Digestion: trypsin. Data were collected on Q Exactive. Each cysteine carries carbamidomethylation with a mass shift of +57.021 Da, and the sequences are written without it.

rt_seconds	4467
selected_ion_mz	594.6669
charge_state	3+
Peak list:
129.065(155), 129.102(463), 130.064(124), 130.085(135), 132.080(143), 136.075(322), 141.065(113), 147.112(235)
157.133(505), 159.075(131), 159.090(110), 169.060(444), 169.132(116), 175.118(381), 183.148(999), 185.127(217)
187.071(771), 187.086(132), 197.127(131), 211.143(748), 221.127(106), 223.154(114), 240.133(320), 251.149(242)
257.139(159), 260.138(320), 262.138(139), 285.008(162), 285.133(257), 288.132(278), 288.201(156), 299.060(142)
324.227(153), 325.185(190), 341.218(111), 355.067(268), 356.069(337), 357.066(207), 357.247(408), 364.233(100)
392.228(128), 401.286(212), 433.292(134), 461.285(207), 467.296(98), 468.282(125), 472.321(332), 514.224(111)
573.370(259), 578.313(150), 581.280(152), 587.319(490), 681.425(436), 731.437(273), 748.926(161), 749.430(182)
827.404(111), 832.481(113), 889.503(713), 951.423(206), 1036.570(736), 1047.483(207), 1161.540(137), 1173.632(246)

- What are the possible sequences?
  EGVPLIHFGTGTTAILR (0.99)

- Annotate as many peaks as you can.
  * 175.118 = y1
* 288.201 = y2
* 401.286 = y3
* 472.321 = y4
* 573.370 = y5
* 731.437 = y7
* 832.481 = y8
* 889.503 = y9
* 1036.570 = y10
* 1173.632 = y11
* 587.319 = y11++
* 748.926 = y14++
* 187.071 = b2
* 578.313 = y11-H2O++
* 169.060 = b2-H2O
* 159.075 = a2
* 324.227 = internal-PLI
* 364.233 = internal-LIH
* 461.285 = internal-PLIH
* 749.430 = y14++ isotope

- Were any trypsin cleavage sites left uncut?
  None present.

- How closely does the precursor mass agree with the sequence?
  Calculated m/z 594.6685 implies an error of -2.6 ppm.

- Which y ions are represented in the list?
  y1, y2, y3, y4, y5, y7, y8, y9, y10, y11 and y14.